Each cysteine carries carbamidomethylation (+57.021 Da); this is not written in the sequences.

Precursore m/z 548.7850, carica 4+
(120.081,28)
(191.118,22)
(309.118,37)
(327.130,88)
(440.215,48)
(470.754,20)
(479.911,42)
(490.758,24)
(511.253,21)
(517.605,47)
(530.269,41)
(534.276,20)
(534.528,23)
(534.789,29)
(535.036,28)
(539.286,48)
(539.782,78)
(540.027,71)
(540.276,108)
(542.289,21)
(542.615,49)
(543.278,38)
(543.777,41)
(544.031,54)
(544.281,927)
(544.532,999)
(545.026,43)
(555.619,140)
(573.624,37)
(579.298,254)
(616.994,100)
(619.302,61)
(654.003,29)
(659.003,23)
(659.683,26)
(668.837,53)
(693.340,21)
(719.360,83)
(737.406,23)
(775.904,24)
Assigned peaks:
b3-17	327.130
b4-17	440.215
y8(2+)	470.754
y12(3+)	479.911
b5-17	511.253
y13(3+)	517.605
y9(2+)	539.286
parent-18(4+)	544.281
parent-17(4+)	544.532
y14(3+)	555.619
y15(3+)	579.298
y16(3+)	616.994
y10(2+)	619.302
y17(3+)	659.683
y11(2+)	668.837
y12(2+)	719.360
y13(2+)	775.904
Call: QSQLANLTVCHPAWSAPRR
Confidence: very strong
Not ruled out: -
Formula: C94H150N32O27S
Mass error: +1.8 ppm
Explained intensity: 77%
Bond coverage: 10 of 18
Neutral mass: 2191.111 Da

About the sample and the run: Experimental condition: run type: standard. MS2 fragmentation method: HCD. These are synthetic peptides, not a digest.